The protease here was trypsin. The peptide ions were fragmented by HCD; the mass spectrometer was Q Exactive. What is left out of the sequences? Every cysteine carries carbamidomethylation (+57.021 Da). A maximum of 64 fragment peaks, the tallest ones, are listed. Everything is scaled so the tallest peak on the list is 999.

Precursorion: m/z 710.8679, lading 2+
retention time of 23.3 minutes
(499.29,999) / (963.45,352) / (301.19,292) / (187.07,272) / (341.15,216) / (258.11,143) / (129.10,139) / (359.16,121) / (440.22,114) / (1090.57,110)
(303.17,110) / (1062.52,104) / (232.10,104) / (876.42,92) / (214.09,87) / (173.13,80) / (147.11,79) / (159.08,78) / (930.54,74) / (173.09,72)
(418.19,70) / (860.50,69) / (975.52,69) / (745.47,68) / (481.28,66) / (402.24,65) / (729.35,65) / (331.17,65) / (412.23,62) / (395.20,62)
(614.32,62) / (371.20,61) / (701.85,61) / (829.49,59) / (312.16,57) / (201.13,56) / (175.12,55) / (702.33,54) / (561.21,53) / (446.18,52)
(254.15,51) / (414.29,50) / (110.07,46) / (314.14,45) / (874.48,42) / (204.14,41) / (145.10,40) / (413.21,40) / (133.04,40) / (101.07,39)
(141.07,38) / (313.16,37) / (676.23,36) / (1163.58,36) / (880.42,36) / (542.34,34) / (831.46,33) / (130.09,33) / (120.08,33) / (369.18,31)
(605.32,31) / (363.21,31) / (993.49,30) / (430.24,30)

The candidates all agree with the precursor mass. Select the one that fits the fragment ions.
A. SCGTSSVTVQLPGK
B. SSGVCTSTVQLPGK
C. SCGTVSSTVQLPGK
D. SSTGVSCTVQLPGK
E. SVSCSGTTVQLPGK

B, sequence SSGVCTSTVQLPGK.

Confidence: 99%
Annotation: {"y1": 147.11, "y2": 204.14, "y3": 301.19, "y5": 542.34, "y8": 829.49, "y9": 930.54, "y10": 1090.57, "b3": 232.10, "b4": 331.17, "y1-H2O": 129.10, "y1-NH3": 130.09, "b3-H2O": 214.09, "b4-H2O": 313.16, "a4": 303.17, "p-H2O++": 701.85, "Q immonium": 101.07, "C(cam) immonium": 133.04}